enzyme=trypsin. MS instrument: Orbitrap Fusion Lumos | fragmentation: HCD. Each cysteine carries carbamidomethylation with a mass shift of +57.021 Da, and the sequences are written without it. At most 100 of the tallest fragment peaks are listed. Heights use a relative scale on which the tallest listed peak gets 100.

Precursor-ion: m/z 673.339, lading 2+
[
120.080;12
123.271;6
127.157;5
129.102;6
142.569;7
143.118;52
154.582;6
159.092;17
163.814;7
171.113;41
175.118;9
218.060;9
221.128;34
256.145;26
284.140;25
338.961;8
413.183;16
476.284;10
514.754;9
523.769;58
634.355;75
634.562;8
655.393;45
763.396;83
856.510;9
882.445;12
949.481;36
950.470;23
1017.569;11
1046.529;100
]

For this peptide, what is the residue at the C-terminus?
Arginine, written R.

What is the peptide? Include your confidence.
GLEPWEGTSLTR
ID confidence: 99%

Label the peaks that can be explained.
a2: 143.118
imm. W: 159.092
b2: 171.113
y1: 175.118
PW-28 internal: 256.145
PW internal: 284.140
EPW internal: 413.183
y4: 476.284
y9^2: 523.769
y6: 634.355
y7: 763.396
y8: 949.481
y9: 1046.529